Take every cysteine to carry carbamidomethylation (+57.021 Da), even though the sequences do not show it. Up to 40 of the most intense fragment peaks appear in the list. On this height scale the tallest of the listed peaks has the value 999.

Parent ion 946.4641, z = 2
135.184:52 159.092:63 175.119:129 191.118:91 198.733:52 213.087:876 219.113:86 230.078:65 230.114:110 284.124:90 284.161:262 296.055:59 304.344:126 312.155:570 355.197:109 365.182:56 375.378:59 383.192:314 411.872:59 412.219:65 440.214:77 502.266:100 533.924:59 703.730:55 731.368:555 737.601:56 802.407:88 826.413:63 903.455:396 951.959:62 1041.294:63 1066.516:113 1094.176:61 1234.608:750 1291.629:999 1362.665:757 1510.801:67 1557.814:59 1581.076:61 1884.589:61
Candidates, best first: {"FAPDVAGPAYTAPVGSSER": "99%"}
Molecular formula: C84H126N22O28
Calculated mass: 1890.9112 Da
Cleavages seen: 9 of 18
Neutral mass: 1890.914 Da
Explained peaks:
135.184 52 ?
159.092 63 ?
175.119 129 y1
191.118 91 a2
198.733 52 ?
213.087 876 internal PD
219.113 86 b2
230.078 65 ?
230.114 110 ?
284.124 90 internal APD
284.161 262 ?
296.055 59 ?
304.344 126 ?
312.155 570 internal PDV
355.197 109 ?
365.182 56 ?
375.378 59 ?
383.192 314 internal APDV
411.872 59 ?
412.219 65 ?
440.214 77 internal PDVAG
502.266 100 ?
533.924 59 ?
703.730 55 ?
731.368 555 y7
737.601 56 ?
802.407 88 y8
826.413 63 b9
903.455 396 y9
951.959 62 ?
1041.294 63 ?
1066.516 113 y10
1094.176 61 ?
1234.608 750 y12
1291.629 999 y13
1362.665 757 y14
1510.801 67 ?
1557.814 59 ?
1581.076 61 ?
1884.589 61 ?

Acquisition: The protein sample was treated with trypsin for digestion. Which instrument? Q Exactive.